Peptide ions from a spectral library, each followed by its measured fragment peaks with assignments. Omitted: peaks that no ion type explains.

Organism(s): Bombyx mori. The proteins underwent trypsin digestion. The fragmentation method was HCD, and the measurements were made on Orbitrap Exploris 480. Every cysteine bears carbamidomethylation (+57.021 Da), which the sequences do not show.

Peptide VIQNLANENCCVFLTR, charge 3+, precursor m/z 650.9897
```
175.119|205 (y1)
185.165|1000 (a2)
213.160|901 (b2)
276.169|44 (y2)
389.251|41 (y3)
536.323|138 (y4)
635.390|68 (y5)
795.419|67 (y6)
955.451|47 (y7)
```
How sure: very high

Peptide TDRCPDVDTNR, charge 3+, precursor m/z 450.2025
```
158.093|102 (y1-NH3)
175.120|574 (y1)
189.087|125 (a2)
217.082|128 (b2)
267.113|69 (b4 2+)
272.137|132 (y2-NH3)
289.165|117 (y2)
364.149|73 (b6-H2O 2+)
373.147|66 (b6 2+)
373.188|128 (b3)
390.211|698 (y3)
408.692|70 (y7 2+)
487.228|124 (y4-H2O)
505.237|1000 (y4)
515.212|95 (b4-H2O)
529.221|165 (int. DRCP)
533.214|304 (b4)
566.763|133 (y9 2+)
604.306|348 (y5)
624.277|154 (y10 2+)
719.339|112 (y6)
745.296|610 (b6)
```
How sure: very high

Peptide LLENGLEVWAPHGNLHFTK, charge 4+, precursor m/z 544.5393
```
159.092|1000 (imm W)
199.181|901 (a2)
227.176|350 (b2)
248.161|268 (y2)
414.200|145 (int. LENG)
477.252|622 (y8 2+)
510.255|132 (b5-NH3)
516.774|292 (y9-H2O 2+)
525.779|900 (y9 2+)
532.291|142 (y4)
561.298|254 (y10 2+)
654.338|336 (y11 2+)
656.332|177 (int. PHGNLH)
703.871|155 (y12 2+)
768.392|156 (y13 2+)
816.439|404 (y7)
953.499|224 (y8)
1050.551|756 (y9)
1121.590|189 (y10)
```
How sure: very high

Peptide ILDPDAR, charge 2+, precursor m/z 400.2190
```
86.097|1000 (imm L/I)
112.087|32 (imm R-NH3)
158.093|33 (y1-NH3)
175.119|205 (y1)
199.181|192 (a2)
227.176|49 (b2)
246.157|381 (y2)
458.237|393 (y4)
573.264|131 (y5)
686.347|77 (y6)
```
How sure: very high

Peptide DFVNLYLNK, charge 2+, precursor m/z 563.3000
```
120.081|594 (imm F)
129.102|312 (y1-H2O)
130.086|77 (y1-NH3)
136.076|193 (imm Y)
147.113|161 (y1)
235.108|1000 (a2)
244.130|72 (y2-NH3)
261.157|296 (y2)
263.103|353 (b2)
327.204|73 (int. VNL)
362.173|42 (b3)
374.240|173 (y3)
391.198|140 (int. NLY)
537.306|168 (y4)
650.389|70 (y5)
747.407|38 (y6-NH3)
764.432|168 (y6)
863.507|109 (y7)
```
How sure: very high